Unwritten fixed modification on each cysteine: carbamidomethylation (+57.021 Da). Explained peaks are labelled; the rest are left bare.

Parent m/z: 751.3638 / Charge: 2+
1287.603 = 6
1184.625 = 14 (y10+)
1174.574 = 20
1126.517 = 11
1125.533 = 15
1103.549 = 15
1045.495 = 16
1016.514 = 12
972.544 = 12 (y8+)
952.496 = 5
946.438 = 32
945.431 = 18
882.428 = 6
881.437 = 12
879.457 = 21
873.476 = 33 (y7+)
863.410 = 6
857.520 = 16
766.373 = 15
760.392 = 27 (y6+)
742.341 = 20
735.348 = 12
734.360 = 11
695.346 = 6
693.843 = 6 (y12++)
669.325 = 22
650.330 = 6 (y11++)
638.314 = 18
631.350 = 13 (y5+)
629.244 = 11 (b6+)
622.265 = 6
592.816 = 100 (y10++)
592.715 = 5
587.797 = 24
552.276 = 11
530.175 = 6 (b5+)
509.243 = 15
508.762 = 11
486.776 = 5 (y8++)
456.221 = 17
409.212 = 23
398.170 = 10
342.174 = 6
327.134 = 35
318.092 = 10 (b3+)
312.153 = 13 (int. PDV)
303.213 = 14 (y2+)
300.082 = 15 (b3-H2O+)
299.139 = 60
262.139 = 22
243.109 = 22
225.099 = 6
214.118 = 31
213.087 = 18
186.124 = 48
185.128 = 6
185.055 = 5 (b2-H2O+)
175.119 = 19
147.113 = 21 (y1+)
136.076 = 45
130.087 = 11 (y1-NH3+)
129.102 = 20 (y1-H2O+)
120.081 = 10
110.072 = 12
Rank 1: DSDPDVIENVDRK
Assignment confidence: 99%
Mods: none | Calculated monoisotopic mass: 1500.7056 Da | Precursor mass error: +4.9 ppm | Share of listed intensity explained: 31% | Bonds covered: 9 of 12 | Protein: Thioredoxin domain-containing protein (PSYICH_LOCUS13822, A0A9P0DBS1) | Residues: 887-899 | Protein's organism: Psylliodes chrysocephalus | Order taken from the database: P4-D5, N9-D11
Further peaks fit a co-eluting peptide: YYASHIQTQFDK, charge 2, m/z 750.86; its peaks: y2+ 262.139, b2+ 327.134, b3+ 398.170, y5+ 638.314, b6+ 735.348, y6+ 766.373, y7+ 879.457, y8+ 1016.514, y9+ 1103.549

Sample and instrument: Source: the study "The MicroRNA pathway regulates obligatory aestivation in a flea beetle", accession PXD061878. Species of origin: Psylliodes chrysocephalus. The sample: material: whole body, adult females (pool of 4). The peptides result from digestion with trypsin. MS instrument: Q Exactive | fragmentation: HCD.